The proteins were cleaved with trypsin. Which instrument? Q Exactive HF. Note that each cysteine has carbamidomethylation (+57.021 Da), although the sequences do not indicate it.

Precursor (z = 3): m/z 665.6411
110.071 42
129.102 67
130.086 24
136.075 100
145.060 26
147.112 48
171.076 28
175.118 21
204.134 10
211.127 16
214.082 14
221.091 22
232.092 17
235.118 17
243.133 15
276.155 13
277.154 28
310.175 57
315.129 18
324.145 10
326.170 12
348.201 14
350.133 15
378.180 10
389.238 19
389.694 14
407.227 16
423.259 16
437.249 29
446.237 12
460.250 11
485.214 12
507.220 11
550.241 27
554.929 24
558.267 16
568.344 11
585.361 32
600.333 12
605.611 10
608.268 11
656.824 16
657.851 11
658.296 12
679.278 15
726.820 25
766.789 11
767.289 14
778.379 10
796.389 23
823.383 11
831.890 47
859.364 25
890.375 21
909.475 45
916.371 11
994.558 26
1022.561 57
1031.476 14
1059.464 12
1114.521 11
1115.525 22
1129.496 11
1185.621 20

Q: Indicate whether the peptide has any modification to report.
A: No reportable modification.

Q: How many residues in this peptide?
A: It contains 19 residues.

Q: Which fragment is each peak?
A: 110.07 [immonium H], 129.10 [y1-H2O], 130.09 [y1-NH3], 145.06 [b2], 147.11 [y1], 214.08 [b3-H2O], 232.09 [b3], 315.13 [b4-H2O], 348.20 [int PLH], 378.18 [y3], 485.21 [y9-H2O++], 507.22 [y4], 608.27 [y5], 658.30 [y12++], 726.82 [y13++], 823.38 [y15-NH3++], 831.89 [y15++], 859.36 [y8], 1129.50 [y11]

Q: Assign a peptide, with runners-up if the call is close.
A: SGSTPLHWAAQGGHTECAK 99%

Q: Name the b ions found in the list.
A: b2 and b3.

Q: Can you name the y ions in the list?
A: y1, y3, y4, y5, y8, y11, y12, y13 and y15.

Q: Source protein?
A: Osteoclast-stimulating factor 1 (LOC116295876, A0A6P8I444, Actinia tenebrosa), residues 110 to 128.

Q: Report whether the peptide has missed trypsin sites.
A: No site was missed.